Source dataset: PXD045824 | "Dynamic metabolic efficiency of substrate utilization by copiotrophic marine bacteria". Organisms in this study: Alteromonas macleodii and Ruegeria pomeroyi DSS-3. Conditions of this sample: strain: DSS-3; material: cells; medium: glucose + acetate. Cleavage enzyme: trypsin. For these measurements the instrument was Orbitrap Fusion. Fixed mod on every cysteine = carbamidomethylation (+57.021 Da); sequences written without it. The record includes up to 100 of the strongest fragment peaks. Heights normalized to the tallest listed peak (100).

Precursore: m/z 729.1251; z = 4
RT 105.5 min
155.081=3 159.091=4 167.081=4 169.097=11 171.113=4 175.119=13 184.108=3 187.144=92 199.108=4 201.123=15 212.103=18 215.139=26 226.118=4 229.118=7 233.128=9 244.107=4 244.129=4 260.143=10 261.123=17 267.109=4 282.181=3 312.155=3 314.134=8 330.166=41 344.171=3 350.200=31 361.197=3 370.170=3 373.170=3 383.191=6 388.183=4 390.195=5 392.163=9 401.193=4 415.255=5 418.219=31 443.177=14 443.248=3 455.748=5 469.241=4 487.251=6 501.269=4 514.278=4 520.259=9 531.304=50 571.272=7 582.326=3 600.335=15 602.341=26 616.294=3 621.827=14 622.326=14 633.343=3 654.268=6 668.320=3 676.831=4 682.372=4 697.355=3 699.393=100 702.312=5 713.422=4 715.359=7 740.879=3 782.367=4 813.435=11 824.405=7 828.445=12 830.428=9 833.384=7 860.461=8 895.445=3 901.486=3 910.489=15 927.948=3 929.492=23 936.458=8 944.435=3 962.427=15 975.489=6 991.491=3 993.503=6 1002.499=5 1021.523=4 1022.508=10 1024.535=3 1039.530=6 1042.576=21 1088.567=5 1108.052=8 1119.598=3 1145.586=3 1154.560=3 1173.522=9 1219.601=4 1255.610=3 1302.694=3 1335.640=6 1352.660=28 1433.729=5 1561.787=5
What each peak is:
* 175.119 = y1 +R
* 361.197 = y2 +W
* 418.219 = y3 +G
* 531.304 = y4 +L
* 602.341 = y5 +A
* 699.393 = y6 +P
* 350.200 = y6²⁺
* 813.435 = y7 +N
* 910.489 = y8 +P
* 455.748 = y8²⁺
* 1039.530 = y9 +E
* 1154.560 = y10 +D
* 1255.610 = y11 +T
* 1352.660 = y12 +P
* 676.831 = y12²⁺
* 740.879 = y13²⁺ +K
* 936.458 = y16²⁺ +PYM
* 215.139 = b2 +TL
* 330.166 = b3 +D
* 443.248 = b4 +I
* 830.428 = b8
* 929.492 = b9 +V
* 1042.576 = b10 +L
* 1302.694 = b12 +PY
* 1433.729 = b13 +M
* 1002.499 = b18²⁺
* 1108.052 = b20²⁺ +PN
* 344.171 = y2-NH3
* 401.193 = y3-NH3
* 514.278 = y4-NH3
* 682.372 = y6-NH3
* 1021.523 = y9-H2O
* 1022.508 = y9-NH3
* 1335.640 = y12-NH3
* 668.320 = y12-NH3²⁺
* 927.948 = y16-NH3²⁺
* 312.155 = b3-H2O
* 993.503 = b18-H2O²⁺
* 187.144 = a2
* 415.255 = a4
* 169.097 = internal PA
* 171.113 = internal IG
* 184.108 = internal PN-CO
* 199.108 = internal PT
* 201.123 = internal LD-CO
* 212.103 = internal PN
* 229.118 = internal LD
* 233.128 = internal PY-CO
* 244.107 = internal GW
* 244.129 = internal DK
* 260.143 = internal MK
* 261.123 = internal PY
* 282.181 = internal PAL
* 314.134 = internal PTD
* 373.170 = internal DIGS
* 388.183 = internal GSDK
* 392.163 = internal PYM
* 443.177 = internal PTDE
* 520.259 = internal PYMK
* 654.268 = internal PTDEPN
* 159.091 = imm(W)
Hits: {"TLDIGSDKVLPYMKPTDEPNPALGWR": 0.99}
Modified residues: none
Matched intensity: 78%
Cleavages seen: 20 of 25
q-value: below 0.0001
Protein: phosphoenolpyruvate--protein phosphotransferase (SPO3034, Q5LP18)
Protein positions: 508-533
Organism: Ruegeria pomeroyi
Neutral mass: 2912.471 Da
Residues whose order the peaks leave open: T1-L2, G5-K8, P11-Y12